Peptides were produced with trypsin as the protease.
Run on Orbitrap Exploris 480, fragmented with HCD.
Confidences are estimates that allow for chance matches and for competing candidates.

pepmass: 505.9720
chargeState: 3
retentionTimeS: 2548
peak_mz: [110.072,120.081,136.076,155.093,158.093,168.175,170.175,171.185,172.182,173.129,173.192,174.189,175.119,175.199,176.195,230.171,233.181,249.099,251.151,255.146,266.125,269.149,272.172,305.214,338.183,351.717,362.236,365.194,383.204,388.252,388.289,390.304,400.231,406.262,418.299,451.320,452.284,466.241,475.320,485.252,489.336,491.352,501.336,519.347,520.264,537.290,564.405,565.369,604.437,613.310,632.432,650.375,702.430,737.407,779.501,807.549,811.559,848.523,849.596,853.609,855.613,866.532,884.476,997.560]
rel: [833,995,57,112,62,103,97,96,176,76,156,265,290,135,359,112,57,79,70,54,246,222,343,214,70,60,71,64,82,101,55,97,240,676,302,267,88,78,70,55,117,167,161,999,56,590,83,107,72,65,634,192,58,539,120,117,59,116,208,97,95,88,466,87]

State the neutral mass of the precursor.
1514.894 Da; that is (m/z − 1.00728) times 3.

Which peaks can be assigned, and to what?
110.072 = immonium H, 120.081 = immonium F, 158.093 = y1-NH3, 175.119 = y1, 251.151 = IH internal, 255.146 = y2-NH3, 266.125 = HQ internal, 269.149 = y4++, 272.172 = y2, 305.214 = intact tag, 338.183 = SIH internal, 383.204 = y3-NH3, 400.231 = y3, 406.262 = b1, 466.241 = SIHQ internal, 485.252 = FSIH internal, 491.352 = a2, 501.336 = b2-H2O, 519.347 = b2, 520.264 = y4-NH3, 537.290 = y4, 604.437 = a3, 632.432 = b3, 650.375 = y5, 737.407 = y6, 779.501 = b4, 848.523 = b5-H2O, 866.532 = b5, 884.476 = y7, 997.560 = y8

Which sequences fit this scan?
(tmtpro)-TIIFSIHQPR
Estimated confidence: firm

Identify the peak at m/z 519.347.
m/z 519.347 is identified as b2, representing the first 2 residues (TI), charge 1+.